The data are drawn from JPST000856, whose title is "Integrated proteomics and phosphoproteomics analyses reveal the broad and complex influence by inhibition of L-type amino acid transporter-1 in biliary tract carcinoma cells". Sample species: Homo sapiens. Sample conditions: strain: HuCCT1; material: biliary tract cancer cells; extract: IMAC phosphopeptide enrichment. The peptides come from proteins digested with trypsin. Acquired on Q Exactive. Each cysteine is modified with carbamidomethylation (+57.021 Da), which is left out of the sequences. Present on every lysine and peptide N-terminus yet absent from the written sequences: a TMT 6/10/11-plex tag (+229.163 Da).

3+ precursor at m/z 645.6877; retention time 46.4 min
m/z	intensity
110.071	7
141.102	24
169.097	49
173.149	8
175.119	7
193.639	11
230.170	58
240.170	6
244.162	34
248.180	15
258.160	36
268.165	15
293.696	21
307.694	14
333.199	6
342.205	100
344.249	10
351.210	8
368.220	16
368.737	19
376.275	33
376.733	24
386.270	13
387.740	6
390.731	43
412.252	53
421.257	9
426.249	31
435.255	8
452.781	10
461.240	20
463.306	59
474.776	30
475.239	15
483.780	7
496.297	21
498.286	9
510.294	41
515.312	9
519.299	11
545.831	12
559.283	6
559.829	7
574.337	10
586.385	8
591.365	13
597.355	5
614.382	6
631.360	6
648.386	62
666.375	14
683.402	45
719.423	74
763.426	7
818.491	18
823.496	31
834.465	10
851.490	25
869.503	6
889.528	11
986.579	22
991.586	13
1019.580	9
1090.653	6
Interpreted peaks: y1 = 376.275 | y2 = 463.306 | y3 = 591.365 | y4 = 648.386 | y5 = 719.423 | y6 = 818.491 | y7 = 889.528 | y8 = 986.579 | b1 = 386.270 | b1^2 = 193.639 | b2 = 515.312 | b2^2 = 258.160 | b3 = 614.382 | b3^2 = 307.694 | b6^2 = 475.239 | b8^2 = 559.283 | y3-NH3 = 574.337 | y4-NH3 = 631.360 | y5-H2O^2 = 351.210 | b2-NH3 = 498.286 | b3-NH3 = 597.355 | b4-H3PO4 = 683.402 | b4-H3PO4^2 = 342.205 | b5-H3PO4^2 = 390.731 | b6-H3PO4 = 851.490 | b6-H3PO4^2 = 426.249 | b7-H3PO4^2 = 474.776 | b8-H3PO4 = 1019.580 | b8-H3PO4^2 = 510.294 | b9-H3PO4^2 = 559.829 | a3 = 586.385 | int. PA-CO = 141.102 | int. PA = 169.097 | int. PAV = 268.165 | cleaved tag = 230.170
Peptide matches:
  REVS[Phospho]PAPAVAGQSK 0.99
Theoretical neutral mass: 1934.0392 Da | Backbone bonds with an ion: 11 of 13 | Protein's organism: Homo sapiens | Measured neutral mass: 1934.041 Da | Order not shown by the fragments: S4-A6